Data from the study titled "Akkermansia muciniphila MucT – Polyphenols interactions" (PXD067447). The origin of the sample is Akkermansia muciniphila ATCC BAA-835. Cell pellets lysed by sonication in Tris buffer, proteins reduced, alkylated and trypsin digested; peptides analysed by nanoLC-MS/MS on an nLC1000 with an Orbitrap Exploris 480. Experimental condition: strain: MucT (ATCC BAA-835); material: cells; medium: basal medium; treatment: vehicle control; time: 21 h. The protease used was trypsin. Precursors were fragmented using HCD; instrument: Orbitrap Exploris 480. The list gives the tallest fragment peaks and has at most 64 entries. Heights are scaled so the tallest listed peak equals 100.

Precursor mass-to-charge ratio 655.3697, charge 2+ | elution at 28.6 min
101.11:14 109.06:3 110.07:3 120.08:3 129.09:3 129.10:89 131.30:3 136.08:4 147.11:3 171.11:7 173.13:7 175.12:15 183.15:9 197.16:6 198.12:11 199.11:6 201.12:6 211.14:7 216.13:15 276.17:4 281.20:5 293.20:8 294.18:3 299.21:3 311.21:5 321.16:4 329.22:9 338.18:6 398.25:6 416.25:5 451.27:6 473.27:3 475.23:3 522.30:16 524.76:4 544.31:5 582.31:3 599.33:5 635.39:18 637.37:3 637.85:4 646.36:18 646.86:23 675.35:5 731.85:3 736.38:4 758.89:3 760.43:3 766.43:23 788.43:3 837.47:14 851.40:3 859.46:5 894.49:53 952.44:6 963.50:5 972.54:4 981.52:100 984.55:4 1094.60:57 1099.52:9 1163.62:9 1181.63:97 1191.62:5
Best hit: KSLSGAMLALYR
Confidence: very high
Calculated monoisotopic mass: 1308.7224 Da; Error: +1.9 ppm; Intensity explained: 73%; Cleavages seen: 11 of 11; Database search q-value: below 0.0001; Protein's organism: Akkermansia muciniphila; Order taken from the database: none
What each peak is:
101.11 14 a1
109.06 3 ?
110.07 3 ?
120.08 3 ?
129.09 3 ?
129.10 89 ?
131.30 3 ?
136.08 4 immonium Y
147.11 3 ?
171.11 7 ?
173.13 7 int. SL-CO
175.12 15 y1
183.15 9 ?
197.16 6 ?
198.12 11 b2-H2O
199.11 6 b2-NH3
201.12 6 int. SL
211.14 7 ?
216.13 15 b2
276.17 4 ?
281.20 5 ?
293.20 8 ?
294.18 3 ?
299.21 3 ?
311.21 5 b3-H2O
321.16 4 y2-NH3
329.22 9 b3
338.18 6 y2
398.25 6 b4-H2O
416.25 5 b4
451.27 6 y3
473.27 3 b5
475.23 3 ?
522.30 16 y4
524.76 4 ?
544.31 5 b6
582.31 3 y11-H2O++
599.33 5 ?
635.39 18 y5
637.37 3 ?
637.85 4 ?
646.36 18 p-H2O++
646.86 23 p-NH3++
675.35 5 b7
731.85 3 ?
736.38 4 ?
758.89 3 ?
760.43 3 a8
766.43 23 y6
788.43 3 b8
837.47 14 y7
851.40 3 ?
859.46 5 b9
894.49 53 y8
952.44 6 ?
963.50 5 y9-H2O
972.54 4 b10
981.52 100 y9
984.55 4 ?
1094.60 57 y10
1099.52 9 ?
1163.62 9 y11-H2O
1181.63 97 y11
1191.62 5 ?